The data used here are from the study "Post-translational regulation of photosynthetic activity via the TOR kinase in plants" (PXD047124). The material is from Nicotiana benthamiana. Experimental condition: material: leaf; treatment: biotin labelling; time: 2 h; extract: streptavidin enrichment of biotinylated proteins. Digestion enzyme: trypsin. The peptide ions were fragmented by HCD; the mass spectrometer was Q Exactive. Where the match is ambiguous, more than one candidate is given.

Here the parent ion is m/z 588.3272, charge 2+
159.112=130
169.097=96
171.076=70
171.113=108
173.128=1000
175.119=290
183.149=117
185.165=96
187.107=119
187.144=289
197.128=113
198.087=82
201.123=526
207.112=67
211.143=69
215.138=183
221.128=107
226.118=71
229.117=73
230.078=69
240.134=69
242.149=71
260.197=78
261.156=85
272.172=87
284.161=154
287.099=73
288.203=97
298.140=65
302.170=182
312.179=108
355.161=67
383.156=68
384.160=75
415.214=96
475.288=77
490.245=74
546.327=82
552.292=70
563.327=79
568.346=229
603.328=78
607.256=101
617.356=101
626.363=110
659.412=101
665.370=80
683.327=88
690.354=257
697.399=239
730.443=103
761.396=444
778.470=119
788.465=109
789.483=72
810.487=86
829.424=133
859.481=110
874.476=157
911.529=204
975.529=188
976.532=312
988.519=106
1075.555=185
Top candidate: SITLASLM(+15.99)APR
Estimated confidence: almost certain
PTMs: oxidation on M8
Bonds covered: 8 of 10
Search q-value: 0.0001
Peak identities: 175.119 y(1), 272.172 y(2), 490.245 y(4), 603.328 y(5), 690.354 y(6), 761.396 y(7), 874.476 y(8), 975.529 y(9), 201.123 b(2), 302.170 b(3), 626.363 y(6)-CH4SO, 697.399 y(7)-CH4SO, 810.487 y(8)-CH4SO, 911.529 y(9)-CH4SO, 284.161 b(3)-H2O, 173.128 a(2)